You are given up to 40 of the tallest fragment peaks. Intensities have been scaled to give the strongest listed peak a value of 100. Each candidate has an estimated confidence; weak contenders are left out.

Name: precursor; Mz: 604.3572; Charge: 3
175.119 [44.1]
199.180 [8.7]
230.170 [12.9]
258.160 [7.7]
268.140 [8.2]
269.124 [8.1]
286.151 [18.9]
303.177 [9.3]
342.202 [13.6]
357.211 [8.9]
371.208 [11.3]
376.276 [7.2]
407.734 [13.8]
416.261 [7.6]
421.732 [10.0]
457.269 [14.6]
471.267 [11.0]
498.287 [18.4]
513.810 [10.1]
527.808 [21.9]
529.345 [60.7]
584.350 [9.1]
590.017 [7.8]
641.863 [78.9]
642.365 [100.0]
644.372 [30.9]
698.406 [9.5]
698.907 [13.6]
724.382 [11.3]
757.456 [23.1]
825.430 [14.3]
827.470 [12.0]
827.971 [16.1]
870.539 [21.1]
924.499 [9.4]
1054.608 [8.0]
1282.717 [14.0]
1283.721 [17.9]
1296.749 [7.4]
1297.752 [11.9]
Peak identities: 175.12: y1+ +R, 303.18: y2+ +Q, 416.26: y3+ +I, 529.35: y4+ +L, 644.37: y5+ +D, 757.46: y6+ +I, 870.54: y7+ +L, 1296.75: y11+, 258.16: b2++ +[+229.1629]-ER, 371.21: b4++ +PE, 421.73: b5++ +T, 471.27: b6++ +V, 1054.61: b7+ +L, 527.81: b7++, 584.35: b8++ +I, 1282.72: b9+ +D, 641.86: b9++, 698.41: b10++ +L, 286.15: y2-NH3+, 498.29: b2-NH3+, 724.38: b4-NH3+, 825.43: b5-NH3+, 924.50: b6-NH3+, 342.20: internal LID, 230.17: whole tag, 642.37: b9++ iso1, 698.91: b10++ iso1, 1283.72: b9+ iso1
Peptide call: [+229.1629]-ERPETVLIDLIQR (confident, 99%)
Mods: a TMT 6/10/11-plex tag on the N-terminus; Molecular formula: C77[13C]4H140N21[15N]O24; Error: -1.0 ppm; Share of listed intensity explained: 83%; Cleavages seen: 10 of 12; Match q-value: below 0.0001; Source protein: Serine/threonine-protein kinase TAO1 (Taok1, Q5F2E8); Protein positions: 284-296; Species: Mus musculus; Measured neutral mass: 1810.050 Da

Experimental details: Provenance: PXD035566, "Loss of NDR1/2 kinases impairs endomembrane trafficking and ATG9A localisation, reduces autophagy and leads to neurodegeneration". Source species: Mus musculus. Sample conditions: strain: C57BL/6J background; material: hippocampus; time: postnatal day 20; extract: total proteome (phospho-enrichment flow-through), high-pH reversed-phase fraction; tmt mix: 5 control and 5 Ndr1/2 double knockout hippocampi; fraction: high-pH fraction 4. The digest was prepared with trypsin. Acquisition: HCD on Orbitrap Eclipse.